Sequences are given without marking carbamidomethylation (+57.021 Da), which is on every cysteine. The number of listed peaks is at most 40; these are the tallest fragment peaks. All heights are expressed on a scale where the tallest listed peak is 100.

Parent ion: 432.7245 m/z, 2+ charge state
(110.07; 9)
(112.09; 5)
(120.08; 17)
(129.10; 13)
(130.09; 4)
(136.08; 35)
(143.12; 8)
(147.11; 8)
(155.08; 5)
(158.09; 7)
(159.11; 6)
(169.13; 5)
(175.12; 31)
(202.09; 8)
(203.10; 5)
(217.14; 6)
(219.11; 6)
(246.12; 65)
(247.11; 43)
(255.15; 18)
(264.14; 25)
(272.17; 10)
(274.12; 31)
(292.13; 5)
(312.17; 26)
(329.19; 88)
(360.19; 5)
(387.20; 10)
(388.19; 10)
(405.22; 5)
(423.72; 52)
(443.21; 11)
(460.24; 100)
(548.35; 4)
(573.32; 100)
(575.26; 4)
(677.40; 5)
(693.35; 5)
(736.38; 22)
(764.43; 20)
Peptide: QYLMGPR, secure, 99%
Monoisotopic mass: 863.4324 Da
Precursor mass error: +2.4 ppm
Explained intensity: 71%
Cleavages seen: 6 of 6
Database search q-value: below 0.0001
Protein match: Collagen alpha-1(XVII) chain (COL17A1, Q9UMD9)
Stretches of unproven order: none
Matched peaks: y5 (573.32), y4 (460.24), y3 (329.19), prec-H2O++ (423.72), imm. Y (136.08), y1 (175.12), b2-H2O (274.12), y3-NH3 (312.17), a2 (264.14), y6 (736.38), y2-NH3 (255.15), y4-NH3 (443.21), y2 (272.17), b3-NH3 (388.19), b3-H2O (387.20), y1-NH3 (158.09), b2 (292.13), imm. R-NH3 (112.09), int(GP) (155.08), b3 (405.22)

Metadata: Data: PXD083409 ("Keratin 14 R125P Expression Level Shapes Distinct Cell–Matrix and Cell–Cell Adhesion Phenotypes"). The sample was obtained from Homo sapiens. Sample details: material: integrin adhesion complexes from keratinocytes; time: 72 h culture; extract: DTBP-crosslinked integrin adhesion complex isolation, in-gel trypsin digestion. Digest: trypsin. Acquisition instrument: Q Exactive HF.